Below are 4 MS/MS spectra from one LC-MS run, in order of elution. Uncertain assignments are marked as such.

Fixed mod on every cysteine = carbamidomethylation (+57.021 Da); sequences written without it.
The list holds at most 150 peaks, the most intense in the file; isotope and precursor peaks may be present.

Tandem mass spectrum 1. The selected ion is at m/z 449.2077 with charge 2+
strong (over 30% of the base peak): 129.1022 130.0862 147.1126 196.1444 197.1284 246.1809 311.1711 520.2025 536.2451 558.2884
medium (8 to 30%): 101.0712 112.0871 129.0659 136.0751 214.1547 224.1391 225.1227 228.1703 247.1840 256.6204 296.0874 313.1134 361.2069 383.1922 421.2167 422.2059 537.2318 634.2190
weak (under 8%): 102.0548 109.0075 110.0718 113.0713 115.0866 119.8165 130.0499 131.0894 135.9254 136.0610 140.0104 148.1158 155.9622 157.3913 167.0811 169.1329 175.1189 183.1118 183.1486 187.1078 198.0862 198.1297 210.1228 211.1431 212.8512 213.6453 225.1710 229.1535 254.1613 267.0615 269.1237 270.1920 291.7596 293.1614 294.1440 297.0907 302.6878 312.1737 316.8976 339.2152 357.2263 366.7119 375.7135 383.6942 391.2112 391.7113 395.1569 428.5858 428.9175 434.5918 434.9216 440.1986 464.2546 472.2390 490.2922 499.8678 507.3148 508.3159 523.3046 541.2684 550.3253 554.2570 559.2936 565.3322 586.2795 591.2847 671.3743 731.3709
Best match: QIS(+79.97)QDVK
Estimated confidence: confident, 98%
Peak annotations:
147.11  y1
246.18  y2
361.21  y3
129.10  y1-H2O
130.09  y1-NH3
228.17  y2-H2O
229.15  y2-NH3
472.24  y4-NH3
558.29  y5-H3PO4
671.37  y6-H3PO4
224.14  b2-H2O
225.12  b2-NH3
311.17  b3-H3PO4
554.26  b5-H3PO4
634.22  b5-H2O
101.07  a1
214.15  a2
440.20  prec-H2O++
131.09  y1-NH3 iso1
148.12  y1 iso1
247.18  y2 iso1
312.17  b3-H3PO4 iso1
559.29  y5-H3PO4 iso1

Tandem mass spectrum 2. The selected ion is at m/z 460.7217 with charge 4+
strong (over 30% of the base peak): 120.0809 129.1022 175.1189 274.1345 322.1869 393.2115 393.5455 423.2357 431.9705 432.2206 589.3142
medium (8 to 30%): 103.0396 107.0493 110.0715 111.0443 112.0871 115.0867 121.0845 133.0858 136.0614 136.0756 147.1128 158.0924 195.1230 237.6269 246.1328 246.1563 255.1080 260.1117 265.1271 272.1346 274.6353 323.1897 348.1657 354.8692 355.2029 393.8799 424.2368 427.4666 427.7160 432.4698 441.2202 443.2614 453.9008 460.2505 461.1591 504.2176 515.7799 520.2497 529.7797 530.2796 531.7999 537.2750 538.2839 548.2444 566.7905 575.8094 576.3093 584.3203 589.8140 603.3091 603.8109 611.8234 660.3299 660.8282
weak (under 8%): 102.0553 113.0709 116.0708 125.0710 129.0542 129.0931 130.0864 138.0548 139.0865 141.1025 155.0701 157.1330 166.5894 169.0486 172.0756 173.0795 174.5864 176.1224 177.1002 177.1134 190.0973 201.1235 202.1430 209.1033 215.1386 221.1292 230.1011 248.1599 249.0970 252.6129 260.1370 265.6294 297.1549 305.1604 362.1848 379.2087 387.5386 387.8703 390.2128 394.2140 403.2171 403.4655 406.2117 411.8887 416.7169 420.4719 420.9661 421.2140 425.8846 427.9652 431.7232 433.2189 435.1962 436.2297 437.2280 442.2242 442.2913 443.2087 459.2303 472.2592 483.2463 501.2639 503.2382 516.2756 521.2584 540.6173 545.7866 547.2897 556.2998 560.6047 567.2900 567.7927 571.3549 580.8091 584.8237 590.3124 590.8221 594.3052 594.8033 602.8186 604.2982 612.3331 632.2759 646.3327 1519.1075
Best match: unidentified

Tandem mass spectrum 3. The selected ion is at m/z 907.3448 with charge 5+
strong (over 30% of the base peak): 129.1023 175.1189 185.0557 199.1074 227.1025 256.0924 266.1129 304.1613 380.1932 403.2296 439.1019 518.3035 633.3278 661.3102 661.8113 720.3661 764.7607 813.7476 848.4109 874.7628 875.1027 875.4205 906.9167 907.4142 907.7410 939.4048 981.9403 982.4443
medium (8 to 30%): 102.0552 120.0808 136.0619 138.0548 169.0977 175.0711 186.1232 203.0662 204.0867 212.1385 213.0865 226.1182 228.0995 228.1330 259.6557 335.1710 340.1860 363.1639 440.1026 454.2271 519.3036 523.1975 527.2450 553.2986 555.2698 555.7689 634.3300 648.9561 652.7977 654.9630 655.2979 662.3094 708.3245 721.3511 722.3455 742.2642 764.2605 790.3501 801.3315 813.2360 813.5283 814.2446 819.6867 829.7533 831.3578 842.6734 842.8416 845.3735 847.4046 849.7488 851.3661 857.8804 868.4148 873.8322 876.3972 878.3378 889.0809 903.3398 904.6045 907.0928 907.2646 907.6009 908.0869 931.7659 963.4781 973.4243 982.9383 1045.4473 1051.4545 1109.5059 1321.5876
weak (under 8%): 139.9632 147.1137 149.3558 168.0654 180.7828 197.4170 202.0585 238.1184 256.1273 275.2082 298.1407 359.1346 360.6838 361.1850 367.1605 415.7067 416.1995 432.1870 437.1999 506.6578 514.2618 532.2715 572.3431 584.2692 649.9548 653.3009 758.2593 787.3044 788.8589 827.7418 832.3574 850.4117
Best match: none found

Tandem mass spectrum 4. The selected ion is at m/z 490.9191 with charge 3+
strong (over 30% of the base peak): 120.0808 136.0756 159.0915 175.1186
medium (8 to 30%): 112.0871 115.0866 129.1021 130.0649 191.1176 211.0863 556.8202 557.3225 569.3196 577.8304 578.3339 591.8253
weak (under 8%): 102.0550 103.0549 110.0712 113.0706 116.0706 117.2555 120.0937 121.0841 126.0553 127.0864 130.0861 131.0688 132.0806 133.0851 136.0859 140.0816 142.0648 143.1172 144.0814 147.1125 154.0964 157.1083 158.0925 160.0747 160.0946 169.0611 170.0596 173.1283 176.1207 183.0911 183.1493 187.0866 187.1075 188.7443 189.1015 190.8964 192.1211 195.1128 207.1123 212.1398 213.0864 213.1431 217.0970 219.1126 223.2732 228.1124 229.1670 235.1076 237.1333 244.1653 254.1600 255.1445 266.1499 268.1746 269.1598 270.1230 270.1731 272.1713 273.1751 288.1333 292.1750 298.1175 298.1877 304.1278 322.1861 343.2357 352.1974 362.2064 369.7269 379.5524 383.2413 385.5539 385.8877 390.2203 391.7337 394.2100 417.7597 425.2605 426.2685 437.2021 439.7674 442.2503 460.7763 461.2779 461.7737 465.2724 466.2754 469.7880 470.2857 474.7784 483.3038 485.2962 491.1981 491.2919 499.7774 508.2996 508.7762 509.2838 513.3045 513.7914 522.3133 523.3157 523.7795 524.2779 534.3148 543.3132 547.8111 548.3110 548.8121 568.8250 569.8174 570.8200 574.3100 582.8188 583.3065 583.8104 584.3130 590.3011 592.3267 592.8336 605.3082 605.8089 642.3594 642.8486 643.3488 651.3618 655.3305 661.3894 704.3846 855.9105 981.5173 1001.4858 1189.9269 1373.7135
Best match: AFSFS(+79.97)LPRPGRR
Estimated confidence: probable, 85%
Also possible: AFS(+79.97)FSLPRPGRR, unlikely, 15%
Peak annotations, taking the likeliest candidate:
175.12  y1
485.30  y4
369.73  y6++
426.27  y7++
583.31  y9++
219.11  b2
157.11  y1-H2O
158.09  y1-NH3
417.76  y7-NH3++
460.78  y8-H3PO4++
534.31  y9-H3PO4++
577.83  y10-H3PO4++
651.36  y11-H3PO4++
288.13  b3-H2O
191.12  a2
112.09  imm. R-NH3
120.08  imm. F
121.08  imm. F iso1
176.12  y1 iso1
192.12  a2 iso1
461.28  y8-H3PO4++ iso1
578.33  y10-H3PO4++ iso1
583.81  y9++ iso1
584.31  y9++ iso2

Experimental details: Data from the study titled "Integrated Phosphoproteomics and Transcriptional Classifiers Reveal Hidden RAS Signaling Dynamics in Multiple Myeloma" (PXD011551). Species sampled: Homo sapiens. Protease for the digest: trypsin. Peptides were fragmented with HCD and the spectra were recorded on Q Exactive Plus.